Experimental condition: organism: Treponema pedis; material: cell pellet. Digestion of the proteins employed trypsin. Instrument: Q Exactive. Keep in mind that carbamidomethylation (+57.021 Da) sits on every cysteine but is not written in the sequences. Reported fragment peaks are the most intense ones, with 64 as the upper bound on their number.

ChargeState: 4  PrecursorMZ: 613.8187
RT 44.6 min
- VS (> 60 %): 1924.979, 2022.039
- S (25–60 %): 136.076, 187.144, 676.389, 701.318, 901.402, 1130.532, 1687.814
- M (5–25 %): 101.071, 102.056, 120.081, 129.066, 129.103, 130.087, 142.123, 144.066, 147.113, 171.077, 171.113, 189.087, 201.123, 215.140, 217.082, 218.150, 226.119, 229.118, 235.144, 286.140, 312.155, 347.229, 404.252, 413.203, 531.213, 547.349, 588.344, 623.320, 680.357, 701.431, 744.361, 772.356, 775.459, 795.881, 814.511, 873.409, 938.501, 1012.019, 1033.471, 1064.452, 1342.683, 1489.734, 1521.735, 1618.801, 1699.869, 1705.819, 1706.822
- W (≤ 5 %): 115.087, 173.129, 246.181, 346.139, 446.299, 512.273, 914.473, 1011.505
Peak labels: 147.113 -> y(1) +K, 218.150 -> y(2) +A, 404.252 -> y(4) +SV, 680.357 -> y(6) +FE, 1699.869 -> y(16), 914.473 -> y(17)^2 +Q, 1924.979 -> y(18) +P, 2022.039 -> y(19) +P, 1011.505 -> y(19)^2, 215.140 -> b(2) +IT, 129.103 -> y(1)-H2O, 130.087 -> y(1)-NH3, 201.123 -> y(2)-NH3, 623.320 -> y(12)-NH3^2, 312.155 -> b(3)-H2O, 413.203 -> b(4)-H2O, 772.356 -> b(15)-NH3^2, 187.144 -> a(2), 286.140 -> int(ADV), 101.071 -> imm Q, 102.056 -> imm E, 120.081 -> imm F
Possible sequences:
  ITDTPPQSGHRPSADVLFESVAK (confidence 90%)
Mods: none
Monoisotopic mass: 2451.2394 Da
Matched intensity: 45%
Bonds covered: 9 of 22